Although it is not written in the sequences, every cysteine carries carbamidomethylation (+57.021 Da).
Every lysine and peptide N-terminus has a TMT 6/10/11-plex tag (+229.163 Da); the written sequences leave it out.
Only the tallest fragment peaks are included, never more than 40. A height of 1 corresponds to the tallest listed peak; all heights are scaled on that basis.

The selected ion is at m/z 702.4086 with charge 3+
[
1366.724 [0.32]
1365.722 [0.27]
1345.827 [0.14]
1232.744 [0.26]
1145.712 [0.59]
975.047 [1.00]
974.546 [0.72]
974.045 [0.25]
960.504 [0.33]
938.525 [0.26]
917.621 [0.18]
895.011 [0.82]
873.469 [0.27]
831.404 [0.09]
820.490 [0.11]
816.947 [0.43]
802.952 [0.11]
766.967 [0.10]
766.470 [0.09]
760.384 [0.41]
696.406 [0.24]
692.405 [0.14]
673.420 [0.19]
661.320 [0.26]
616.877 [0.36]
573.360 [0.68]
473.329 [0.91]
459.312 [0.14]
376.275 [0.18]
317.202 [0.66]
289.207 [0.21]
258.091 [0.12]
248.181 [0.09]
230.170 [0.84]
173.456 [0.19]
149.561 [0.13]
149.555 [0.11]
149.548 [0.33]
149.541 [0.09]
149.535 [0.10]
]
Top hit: SPCSVLSPMSKPK - secure, 99%
Formula: C84[13C]12H164N19[15N]3O25S2; Calculated monoisotopic mass: 2104.1993 Da; Precursor error: +2.2 ppm; Intensity explained: 66%; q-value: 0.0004; Source protein: Ciliary microtubule inner protein 2A (CIMIP2A, Q6J272); Protein's organism: Homo sapiens; Measured neutral mass: 2104.204 Da
Ion assignments:
[
1366.724 [0.32] "none"
1365.722 [0.27] "none"
1345.827 [0.14] "y8"
1232.744 [0.26] "y7"
1145.712 [0.59] "y6"
975.047 [1.00] "none"
974.546 [0.72] "none"
974.045 [0.25] "none"
960.504 [0.33] "b7"
938.525 [0.26] "none"
917.621 [0.18] "y4"
895.011 [0.82] "y12^2+"
873.469 [0.27] "b6"
831.404 [0.09] "none"
820.490 [0.11] "none"
816.947 [0.43] "b11^2+"
802.952 [0.11] "none"
766.967 [0.10] "y10^2+ isotope"
766.470 [0.09] "y10^2+"
760.384 [0.41] "b5"
696.406 [0.24] "p-H2O^3+"
692.405 [0.14] "none"
673.420 [0.19] "y8^2+"
661.320 [0.26] "b4"
616.877 [0.36] "y7^2+"
573.360 [0.68] "y6^2+"
473.329 [0.91] "y2"
459.312 [0.14] "y4^2+"
376.275 [0.18] "y1"
317.202 [0.66] "b1"
289.207 [0.21] "a1"
258.091 [0.12] "PC internal"
248.181 [0.09] "none"
230.170 [0.84] "cleaved tag"
173.456 [0.19] "none"
149.561 [0.13] "none"
149.555 [0.11] "none"
149.548 [0.33] "none"
149.541 [0.09] "none"
149.535 [0.10] "none"
]

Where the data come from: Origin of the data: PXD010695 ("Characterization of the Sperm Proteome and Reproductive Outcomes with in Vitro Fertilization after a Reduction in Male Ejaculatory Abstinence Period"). Taxonomy: Homo sapiens. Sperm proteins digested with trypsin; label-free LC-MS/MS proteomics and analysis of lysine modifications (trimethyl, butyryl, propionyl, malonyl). The sample: material: sperm from semen; clinical group: normal. The digestion used trypsin. The instrument in this experiment was Orbitrap Fusion; ions were fragmented by HCD.